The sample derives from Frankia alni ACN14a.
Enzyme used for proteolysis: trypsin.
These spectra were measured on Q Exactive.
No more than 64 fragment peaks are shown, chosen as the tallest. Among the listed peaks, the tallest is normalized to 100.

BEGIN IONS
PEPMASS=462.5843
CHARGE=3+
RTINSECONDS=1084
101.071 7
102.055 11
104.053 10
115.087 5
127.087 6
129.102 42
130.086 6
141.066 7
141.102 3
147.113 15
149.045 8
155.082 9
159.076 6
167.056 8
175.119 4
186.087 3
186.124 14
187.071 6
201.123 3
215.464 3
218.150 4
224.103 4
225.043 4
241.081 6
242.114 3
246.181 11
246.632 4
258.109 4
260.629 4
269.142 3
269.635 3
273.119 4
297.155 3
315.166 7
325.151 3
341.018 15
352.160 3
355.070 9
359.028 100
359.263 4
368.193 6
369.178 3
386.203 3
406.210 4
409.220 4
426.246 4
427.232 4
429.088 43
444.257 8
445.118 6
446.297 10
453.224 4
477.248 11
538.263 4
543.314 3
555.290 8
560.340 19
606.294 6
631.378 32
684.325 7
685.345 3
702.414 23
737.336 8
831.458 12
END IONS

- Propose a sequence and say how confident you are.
  GKGPSQEAANSLVK - 99%

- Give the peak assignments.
  147.113,y1+
246.181,y2+
359.263,y3+
446.297,y4+
560.340,y5+
631.378,y6+
702.414,y7+
831.458,y8+
186.124,b2+
427.232,b5+
555.290,b6+
684.325,b7+
129.102,y1-H2O+
130.086,y1-NH3+
543.314,y5-NH3+
409.220,b5-H2O+
538.263,b6-NH3+
269.142,b6-H2O++
269.635,b6-NH3++
369.178,b8-H2O++
224.103,int GPS-H2O
242.114,int GPS
273.119,int ANS
297.155,int NSL-H2O
315.166,int NSL
386.203,int ANSL
101.071,imm(Q)
102.055,imm(E)

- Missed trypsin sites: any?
  Yes; the enzyme missed 1, after K2.